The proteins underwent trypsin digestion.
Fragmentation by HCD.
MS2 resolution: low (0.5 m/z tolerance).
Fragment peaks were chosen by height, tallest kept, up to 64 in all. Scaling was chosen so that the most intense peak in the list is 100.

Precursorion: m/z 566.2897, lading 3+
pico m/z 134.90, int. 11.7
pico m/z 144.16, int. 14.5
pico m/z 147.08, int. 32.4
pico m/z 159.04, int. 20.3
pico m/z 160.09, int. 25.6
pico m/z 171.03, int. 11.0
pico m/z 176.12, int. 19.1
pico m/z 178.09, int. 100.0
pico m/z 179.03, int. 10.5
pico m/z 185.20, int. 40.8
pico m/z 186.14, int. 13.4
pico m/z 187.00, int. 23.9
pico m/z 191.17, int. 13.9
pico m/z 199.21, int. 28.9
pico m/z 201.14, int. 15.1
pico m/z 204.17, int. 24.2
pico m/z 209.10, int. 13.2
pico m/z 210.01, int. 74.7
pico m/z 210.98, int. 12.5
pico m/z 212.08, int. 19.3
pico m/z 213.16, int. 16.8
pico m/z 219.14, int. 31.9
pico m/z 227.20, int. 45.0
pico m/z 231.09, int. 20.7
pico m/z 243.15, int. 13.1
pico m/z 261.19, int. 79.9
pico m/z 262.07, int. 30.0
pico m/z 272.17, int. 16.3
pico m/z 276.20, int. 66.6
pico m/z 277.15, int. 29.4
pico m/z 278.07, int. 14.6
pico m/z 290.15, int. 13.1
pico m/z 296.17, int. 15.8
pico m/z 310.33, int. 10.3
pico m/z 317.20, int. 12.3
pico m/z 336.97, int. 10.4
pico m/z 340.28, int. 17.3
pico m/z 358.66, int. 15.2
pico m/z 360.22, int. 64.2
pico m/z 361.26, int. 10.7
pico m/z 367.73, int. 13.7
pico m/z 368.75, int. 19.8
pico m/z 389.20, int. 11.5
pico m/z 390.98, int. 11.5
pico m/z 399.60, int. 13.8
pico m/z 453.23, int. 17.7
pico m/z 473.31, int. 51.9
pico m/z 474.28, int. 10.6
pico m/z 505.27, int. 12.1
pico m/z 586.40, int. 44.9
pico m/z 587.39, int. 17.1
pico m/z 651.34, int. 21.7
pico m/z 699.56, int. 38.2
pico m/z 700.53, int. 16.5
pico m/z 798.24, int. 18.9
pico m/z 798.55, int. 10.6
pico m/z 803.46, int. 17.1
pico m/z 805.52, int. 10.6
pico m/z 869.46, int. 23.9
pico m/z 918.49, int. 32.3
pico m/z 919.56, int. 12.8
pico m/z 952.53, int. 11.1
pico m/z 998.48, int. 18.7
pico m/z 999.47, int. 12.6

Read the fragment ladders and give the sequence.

The 3+ precursor ion, m/z 566.2897, has neutral mass 1695.847 Da.

y fragments, read from the C-terminus, starting with one water and one proton (19.018):
y1 147.08: +128.06 = K/Q
y2 204.17: +57.09 = G
y3 261.19: +57.02 = G
y4 360.22: +99.03 = V
y5 473.31: +113.09 = L/I
y6 586.40: +113.09 = L/I
y7 699.56: +113.16 = L/I
Last y ion to MH+: 997.29 = a stretch of undetermined residues

The b-ion series, read from the N-terminus, with a start of 1.007 (one proton):
b2 199.21: +198.20 = possibly P + T, or V + V
b? 651.34: +452.13 = a stretch of undetermined residues
b? 798.24: +146.90 = maybe F, or M(+15.99)
b? 869.46: +71.22 = A
b? 998.48: +129.02 = E

Result: [gap 198.20][gap 452.13][gap 146.90]AELLLVGG(K/Q), incomplete where a mass is shown. L is written for L/I.

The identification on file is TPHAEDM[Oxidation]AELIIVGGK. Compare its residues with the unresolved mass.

Gap 198.20 -> TP (198.100)
Gap 452.13 -> HAED (452.166)
Gap 146.90 -> M[Oxidation] (147.035)
Calculated mass 1695.850 Da; observed 1695.847 Da.

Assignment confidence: 99%
Fragment ions: y1 (147.08); b2 (199.21); y2 (204.17); y3-H2O (243.15); y3 (261.19); y4 (360.22); y4 13C (361.26); b4-H2O (389.20); y5 (473.31); y5 13C (474.28); y6 (586.40); y6 13C (587.39); b6 (651.34); y7 (699.56); y7 13C (700.53); b7 (798.24); y15++ (798.55); b8 (869.46); b9 (998.48); b9 13C (999.47)